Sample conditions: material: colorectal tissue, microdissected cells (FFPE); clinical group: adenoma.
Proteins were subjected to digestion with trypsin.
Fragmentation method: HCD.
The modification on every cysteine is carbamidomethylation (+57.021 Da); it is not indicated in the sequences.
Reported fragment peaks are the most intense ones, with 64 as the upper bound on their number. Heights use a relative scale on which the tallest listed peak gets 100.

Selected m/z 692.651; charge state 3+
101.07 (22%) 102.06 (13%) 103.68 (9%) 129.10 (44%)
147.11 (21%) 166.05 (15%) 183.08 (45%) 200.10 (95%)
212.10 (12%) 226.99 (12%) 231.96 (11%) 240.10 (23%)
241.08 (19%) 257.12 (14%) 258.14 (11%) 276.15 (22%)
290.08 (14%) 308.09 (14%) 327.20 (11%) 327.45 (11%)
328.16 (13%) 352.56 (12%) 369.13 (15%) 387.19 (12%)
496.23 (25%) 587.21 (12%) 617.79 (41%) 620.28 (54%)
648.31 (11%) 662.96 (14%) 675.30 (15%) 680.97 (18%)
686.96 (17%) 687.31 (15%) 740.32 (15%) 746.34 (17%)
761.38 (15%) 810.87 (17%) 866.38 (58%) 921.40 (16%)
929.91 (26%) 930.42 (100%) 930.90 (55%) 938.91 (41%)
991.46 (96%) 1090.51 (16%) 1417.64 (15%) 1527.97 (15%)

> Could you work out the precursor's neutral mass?
The expression (m/z − 1.00728) × 3 evaluates to 2074.931 Da.

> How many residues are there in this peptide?
Length: 18 residues.

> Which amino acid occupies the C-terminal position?
K, that is, lysine.

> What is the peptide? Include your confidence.
AQQQEEQGSVN(+0.98)DVKEEEK
Estimated confidence: high, 99%

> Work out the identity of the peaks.
y16-NH3++ (930.42), y8+ (991.46), b2+ (200.10), y15-NH3++ (866.38), b2-NH3+ (183.08), y1-H2O+ (129.10), y16++ (938.91), y11++ (617.79), y16-H2O++ (929.91), y8++ (496.23), immonium Q (101.07), y2+ (276.15), y1+ (147.11), y14++ (810.87), y13++ (746.34), y9+ (1090.51), int(QQ) (257.12), b3+ (328.16), immonium E (102.06), y3-H2O+ (387.19), y2-H2O+ (258.14)

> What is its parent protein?
Ribosomal biogenesis protein LAS1L (LAS1L, Q9Y4W2), residues 552 to 569.

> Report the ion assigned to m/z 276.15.
The ion at m/z 276.15 is y2+, corresponding to the last 2 residues (EK), charge 1+.